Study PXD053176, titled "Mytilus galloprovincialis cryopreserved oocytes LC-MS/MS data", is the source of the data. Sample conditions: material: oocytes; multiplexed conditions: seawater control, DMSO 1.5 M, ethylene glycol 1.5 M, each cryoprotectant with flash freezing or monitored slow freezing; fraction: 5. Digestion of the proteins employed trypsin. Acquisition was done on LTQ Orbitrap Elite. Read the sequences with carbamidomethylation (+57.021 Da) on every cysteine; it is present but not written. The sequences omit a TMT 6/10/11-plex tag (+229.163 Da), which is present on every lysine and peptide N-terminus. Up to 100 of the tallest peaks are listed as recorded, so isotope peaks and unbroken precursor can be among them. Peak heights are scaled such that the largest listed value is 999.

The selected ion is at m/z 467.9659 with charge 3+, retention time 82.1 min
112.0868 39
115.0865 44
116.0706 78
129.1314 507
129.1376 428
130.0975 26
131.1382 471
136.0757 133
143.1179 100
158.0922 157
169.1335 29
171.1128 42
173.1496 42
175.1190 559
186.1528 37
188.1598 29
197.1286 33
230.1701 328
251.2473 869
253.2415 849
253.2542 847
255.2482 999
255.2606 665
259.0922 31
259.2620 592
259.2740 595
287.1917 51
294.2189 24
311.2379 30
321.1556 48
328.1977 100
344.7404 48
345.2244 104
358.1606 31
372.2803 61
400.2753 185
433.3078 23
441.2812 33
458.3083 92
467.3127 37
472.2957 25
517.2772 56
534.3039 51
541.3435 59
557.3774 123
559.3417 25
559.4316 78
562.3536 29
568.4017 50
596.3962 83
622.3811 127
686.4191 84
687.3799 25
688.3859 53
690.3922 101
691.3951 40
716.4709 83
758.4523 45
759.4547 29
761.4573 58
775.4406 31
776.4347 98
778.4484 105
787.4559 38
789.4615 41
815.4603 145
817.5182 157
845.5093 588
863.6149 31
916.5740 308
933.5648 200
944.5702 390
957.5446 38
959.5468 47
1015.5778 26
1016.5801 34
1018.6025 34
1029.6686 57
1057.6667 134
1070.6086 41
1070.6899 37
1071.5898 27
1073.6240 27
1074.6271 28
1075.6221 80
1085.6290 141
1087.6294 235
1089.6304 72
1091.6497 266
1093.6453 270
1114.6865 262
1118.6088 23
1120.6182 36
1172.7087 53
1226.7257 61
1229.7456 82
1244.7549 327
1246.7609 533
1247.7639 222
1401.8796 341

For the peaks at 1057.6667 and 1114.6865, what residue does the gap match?
The gap comes to 57.0198. The residue that fits is glycine (G), residue mass 57.0215.

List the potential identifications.
KEEVIGIR
Reliability: 99%

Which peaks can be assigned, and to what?
845.5093 [b3]; 175.1190 [y1]; 129.1314 [reporter]; 131.1382 [reporter]; 129.1376 [reporter]; 1401.8796 [precursor]; 230.1701 [tag ion]; 1114.6865 [b6]; 817.5182 [a3]; 158.0922 [y1-NH3]; 815.4603 [y7]; 1057.6667 [b5]; 557.3774 [y5]; 345.2244 [y3]; 328.1977 [y3-NH3]; 458.3083 [y4]; 686.4191 [y6]; 716.4709 [b2]; 559.4316 [a1]; 1029.6686 [a5]; 112.0868 [immonium R-NH3]; 441.2812 [y4-NH3]; 358.1606 [EEV internal]; 294.2189 [b1^2+]

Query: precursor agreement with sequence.
Calculated m/z: 467.9658; error: +0.1 ppm.

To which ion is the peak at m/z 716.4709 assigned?
m/z 716.4709 is b2: the first 2 residues (KE), charge 1+.

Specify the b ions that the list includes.
b1, b2, b3, b5 and b6.